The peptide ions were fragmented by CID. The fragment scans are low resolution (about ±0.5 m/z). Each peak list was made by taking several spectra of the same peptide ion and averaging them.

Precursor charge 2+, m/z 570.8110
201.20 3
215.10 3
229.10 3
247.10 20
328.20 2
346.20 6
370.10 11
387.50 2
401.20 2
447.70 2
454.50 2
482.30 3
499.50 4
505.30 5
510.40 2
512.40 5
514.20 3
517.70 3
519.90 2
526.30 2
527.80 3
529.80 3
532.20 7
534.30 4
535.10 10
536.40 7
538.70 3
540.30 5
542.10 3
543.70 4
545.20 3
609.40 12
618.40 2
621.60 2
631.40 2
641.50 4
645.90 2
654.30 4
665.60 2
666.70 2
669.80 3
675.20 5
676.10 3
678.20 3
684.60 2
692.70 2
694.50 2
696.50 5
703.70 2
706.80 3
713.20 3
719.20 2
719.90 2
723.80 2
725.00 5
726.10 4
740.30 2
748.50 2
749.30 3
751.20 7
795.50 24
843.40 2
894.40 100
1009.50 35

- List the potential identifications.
  #1 VPTPDVSVVDL - 99%

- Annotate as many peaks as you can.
  229.10 -> y2-H2O, 247.10 -> y2, 328.20 -> y3-H2O, 346.20 -> y3, 514.20 -> y5-H2O, 532.20 -> y5, 609.40 -> b6, 631.40 -> y6, 795.50 -> b8, 843.40 -> y8, 894.40 -> b9, 1009.50 -> b10

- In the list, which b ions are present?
  b6, b8, b9 and b10.